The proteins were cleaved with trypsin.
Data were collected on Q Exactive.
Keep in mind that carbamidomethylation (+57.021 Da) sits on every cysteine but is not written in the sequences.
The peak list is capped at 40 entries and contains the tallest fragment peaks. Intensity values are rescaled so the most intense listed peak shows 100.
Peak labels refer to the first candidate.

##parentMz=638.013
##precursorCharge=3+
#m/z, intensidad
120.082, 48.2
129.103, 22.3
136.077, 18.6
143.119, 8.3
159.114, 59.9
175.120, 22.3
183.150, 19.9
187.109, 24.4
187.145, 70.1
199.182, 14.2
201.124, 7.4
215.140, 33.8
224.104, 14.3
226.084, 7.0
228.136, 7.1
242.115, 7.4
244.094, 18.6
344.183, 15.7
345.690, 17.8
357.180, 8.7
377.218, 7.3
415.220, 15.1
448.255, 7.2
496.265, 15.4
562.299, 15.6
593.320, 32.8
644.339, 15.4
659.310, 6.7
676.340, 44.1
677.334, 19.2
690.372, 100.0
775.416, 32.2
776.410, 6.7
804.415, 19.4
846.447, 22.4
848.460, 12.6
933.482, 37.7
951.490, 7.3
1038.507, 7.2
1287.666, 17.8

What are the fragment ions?
175.120 (y(1)), 377.218 (y(3)), 448.255 (y(4)), 562.299 (y(5)), 676.340 (y(6)), 775.416 (y(7)), 846.447 (y(8)), 933.482 (y(9)), 1287.666 (y(13)), 644.339 (y(13)++), 215.140 (b(2)), 344.183 (b(3)), 415.220 (b(4)), 659.310 (y(6)-NH3), 776.410 (y(16)-NH3++), 848.460 (b(9)-H2O), 187.145 (a(2)), 201.124 (SL internal), 224.104 (PGS-H2O internal), 242.115 (PGS internal)

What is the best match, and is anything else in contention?
- TLEAPLPGSLSAVNNATTR, 0.99